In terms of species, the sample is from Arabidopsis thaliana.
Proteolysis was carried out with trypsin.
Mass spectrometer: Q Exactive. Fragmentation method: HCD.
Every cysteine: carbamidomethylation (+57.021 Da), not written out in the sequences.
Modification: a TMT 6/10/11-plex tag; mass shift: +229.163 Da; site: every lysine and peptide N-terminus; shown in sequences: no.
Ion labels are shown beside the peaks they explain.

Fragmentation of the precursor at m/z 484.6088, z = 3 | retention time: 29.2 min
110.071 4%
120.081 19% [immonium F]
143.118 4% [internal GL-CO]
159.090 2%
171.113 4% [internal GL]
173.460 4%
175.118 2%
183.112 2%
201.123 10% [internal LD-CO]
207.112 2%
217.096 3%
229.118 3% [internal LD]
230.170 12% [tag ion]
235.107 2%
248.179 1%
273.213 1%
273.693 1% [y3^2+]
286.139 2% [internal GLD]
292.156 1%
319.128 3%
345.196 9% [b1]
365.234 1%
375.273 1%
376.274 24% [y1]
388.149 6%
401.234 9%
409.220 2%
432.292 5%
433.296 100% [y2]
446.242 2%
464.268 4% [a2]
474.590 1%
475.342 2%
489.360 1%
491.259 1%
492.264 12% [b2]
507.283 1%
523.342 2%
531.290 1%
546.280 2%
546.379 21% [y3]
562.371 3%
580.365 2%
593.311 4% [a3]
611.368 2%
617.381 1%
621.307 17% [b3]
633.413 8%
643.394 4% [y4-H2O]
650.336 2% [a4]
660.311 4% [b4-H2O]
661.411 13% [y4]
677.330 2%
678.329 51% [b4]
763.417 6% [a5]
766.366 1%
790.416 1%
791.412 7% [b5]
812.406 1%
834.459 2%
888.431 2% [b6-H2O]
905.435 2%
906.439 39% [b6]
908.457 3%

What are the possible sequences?
N(+0.98)FEGLDLGK [99%]

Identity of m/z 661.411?
The peak at m/z 661.411 comes from y4, that is, the last 4 residues (DLGK), charge 1+.

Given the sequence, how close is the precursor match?
By calculation the m/z is 484.6097, which means an error of -1.9 ppm.

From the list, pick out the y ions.
y1, y2, y3 and y4.

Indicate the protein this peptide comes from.
Glycolate oxidase 1 (GLO1, Q9LRR9), residues 182 to 190 (other genes whose proteins hold it: 12).